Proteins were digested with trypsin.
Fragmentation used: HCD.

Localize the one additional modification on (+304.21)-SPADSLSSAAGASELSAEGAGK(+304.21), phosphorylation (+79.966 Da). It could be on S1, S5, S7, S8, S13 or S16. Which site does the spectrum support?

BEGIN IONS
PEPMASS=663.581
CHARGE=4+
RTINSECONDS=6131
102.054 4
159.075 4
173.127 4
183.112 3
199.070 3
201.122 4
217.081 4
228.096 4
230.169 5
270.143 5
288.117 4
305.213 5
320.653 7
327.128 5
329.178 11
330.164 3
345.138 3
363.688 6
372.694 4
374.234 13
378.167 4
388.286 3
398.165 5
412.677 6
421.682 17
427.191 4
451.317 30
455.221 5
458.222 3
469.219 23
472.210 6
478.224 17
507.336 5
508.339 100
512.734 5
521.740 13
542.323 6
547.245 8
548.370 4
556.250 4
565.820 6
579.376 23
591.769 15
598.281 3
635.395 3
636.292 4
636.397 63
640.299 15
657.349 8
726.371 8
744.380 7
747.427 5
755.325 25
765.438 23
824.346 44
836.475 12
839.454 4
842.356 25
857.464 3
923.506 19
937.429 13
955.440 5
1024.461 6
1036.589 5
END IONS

Answer: S1 ((+304.21)-S(+79.97)PADSLSSAAGASELSAEGAGK(+304.21)). The signal assigned to b1 at 472.210, b3 at 640.299 and b4 at 755.325 is compatible with S1 and not with S5. Placement on S1 fits b3 at 640.299, b4 at 755.325 and b5 at 842.356; placement on S7 does not. S1, not S8, is consistent with b3 at 640.299, b4 at 755.325 and b5 at 842.356.

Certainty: 99%
What each peak is: 102.054 [E immonium] | 159.075 [internal SA] | 173.127 [internal SL-CO] | 183.112 [internal SL-H2O] | 199.070 [internal SE-H2O] | 201.122 [internal SL] | 217.081 [internal SE] | 288.117 [internal ASE] | 305.213 [intact tag] | 330.164 [internal SEL] | 345.138 [internal GASE] | 451.317 [y1] | 472.210 [b1] | 508.339 [y2] | 542.323 [b3-H3PO4] | 579.376 [y3] | 636.397 [y4] | 640.299 [b3] | 657.349 [b4-H3PO4] | 744.380 [b5-H3PO4] | 747.427 [y5-H2O] | 755.325 [b4] | 765.438 [y5] | 824.346 [b5-H2O] | 836.475 [y6] | 842.356 [b5] | 857.464 [b6-H3PO4] | 923.506 [y7] | 937.429 [b6-H2O] | 955.440 [b6] | 1024.461 [b7-H2O] | 1036.589 [y8]